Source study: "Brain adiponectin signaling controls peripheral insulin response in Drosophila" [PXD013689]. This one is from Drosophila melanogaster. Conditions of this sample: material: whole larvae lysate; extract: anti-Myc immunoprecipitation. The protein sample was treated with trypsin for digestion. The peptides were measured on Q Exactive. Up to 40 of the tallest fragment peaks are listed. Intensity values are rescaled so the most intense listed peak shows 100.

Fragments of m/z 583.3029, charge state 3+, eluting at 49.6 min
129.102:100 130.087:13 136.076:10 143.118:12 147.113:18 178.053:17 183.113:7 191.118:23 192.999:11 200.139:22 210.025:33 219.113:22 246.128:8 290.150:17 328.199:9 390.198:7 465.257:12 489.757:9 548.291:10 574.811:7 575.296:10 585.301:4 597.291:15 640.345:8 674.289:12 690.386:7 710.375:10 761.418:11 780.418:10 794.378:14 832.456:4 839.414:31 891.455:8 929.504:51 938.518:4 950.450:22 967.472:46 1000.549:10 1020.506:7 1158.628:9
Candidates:
1) FAAAASASAAPAAGGATEKK (prob. 0.90)
Precursor error: -1.8 ppm
Intensity explained: 45%
Source protein: Large ribosomal subunit protein uL10 (RpLP0, P19889)
Position in protein: 275-294
Neutral mass: 1746.887 Da
Stretches of unproven order: F1-A2, A4-A7, S8-A9, G14-K19
Marked peaks: y1-H2O (129.102); y10 (929.504); a2 (191.118); b2 (219.113); y1 (147.113); b3 (290.150); y1-NH3 (130.087); y10++ (465.257); y8 (761.418); y11 (1000.549); y13 (1158.628); y7 (690.386); y9 (832.456)
Probably mixed in: AKQELSSFEK, charge 2, m/z 583.81; its peaks: b2 (200.139); b3 (328.199); y5 (597.291); y6 (710.375); y7 (839.414); b8 (891.455); y8 (967.472); b9 (1020.506)